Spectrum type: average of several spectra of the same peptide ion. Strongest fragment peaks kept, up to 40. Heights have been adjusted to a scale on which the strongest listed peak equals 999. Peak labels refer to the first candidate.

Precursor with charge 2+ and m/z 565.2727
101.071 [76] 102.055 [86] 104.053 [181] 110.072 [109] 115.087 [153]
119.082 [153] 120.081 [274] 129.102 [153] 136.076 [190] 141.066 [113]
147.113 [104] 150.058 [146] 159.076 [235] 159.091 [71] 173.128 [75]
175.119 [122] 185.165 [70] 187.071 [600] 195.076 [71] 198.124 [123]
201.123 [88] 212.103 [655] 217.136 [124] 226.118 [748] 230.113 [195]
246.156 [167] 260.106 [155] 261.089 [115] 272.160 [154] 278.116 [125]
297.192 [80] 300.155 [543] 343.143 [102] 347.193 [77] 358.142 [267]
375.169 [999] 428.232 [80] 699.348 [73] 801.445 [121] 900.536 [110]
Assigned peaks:
150.058: y1+ +M
278.116: y2+ +Q
375.169: y3+ +P
699.348: y6+ +PNI
187.071: b2+ +GE
300.155: b3+ +I
260.106: y2-H2O+
261.089: y2-NH3+
358.142: y3-NH3+
159.076: a2+
272.160: a3+
198.124: internal PQ-CO
212.103: internal PN
226.118: internal PQ
343.143: internal MPN
101.071: imm. Q
102.055: imm. E
104.053: imm. M
Best candidate: GEIMPNIPQM [very high]
Calculated mass: 1128.5308 Da
Organism: Escherichia coli

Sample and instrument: The biological source of the sample is Escherichia coli. Peptides were fragmented with HCD.